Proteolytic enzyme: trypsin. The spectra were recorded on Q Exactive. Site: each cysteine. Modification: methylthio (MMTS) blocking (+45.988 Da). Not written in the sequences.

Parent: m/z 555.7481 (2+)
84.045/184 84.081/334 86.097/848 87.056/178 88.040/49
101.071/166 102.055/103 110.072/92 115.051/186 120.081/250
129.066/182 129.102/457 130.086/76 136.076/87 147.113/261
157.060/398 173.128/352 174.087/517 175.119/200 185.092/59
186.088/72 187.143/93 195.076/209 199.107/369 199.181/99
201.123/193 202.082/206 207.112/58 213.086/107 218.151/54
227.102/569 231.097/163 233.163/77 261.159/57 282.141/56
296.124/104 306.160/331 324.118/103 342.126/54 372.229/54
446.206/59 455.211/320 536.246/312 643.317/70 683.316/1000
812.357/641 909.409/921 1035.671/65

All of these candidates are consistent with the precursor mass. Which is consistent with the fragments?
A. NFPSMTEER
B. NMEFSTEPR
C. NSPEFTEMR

Candidate C. The b and y ions that match come to 2 for A, 1 for B and 8 for C.

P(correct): 0.99
Fragment matches:
m/z 683.316: y5
m/z 909.409: y7
m/z 812.357: y6
m/z 227.102: internal PE
m/z 174.087: a2
m/z 199.107: internal PE-CO
m/z 306.160: y2
m/z 455.211: y7²⁺
m/z 536.246: y4
m/z 120.081: F immonium
m/z 202.082: b2
m/z 175.119: y1
m/z 84.045: E-H2O immonium
m/z 87.056: a1
m/z 231.097: internal TE
m/z 213.086: internal TE-H2O
m/z 102.055: E immonium
m/z 446.206: y7-H2O²⁺
m/z 185.092: internal SP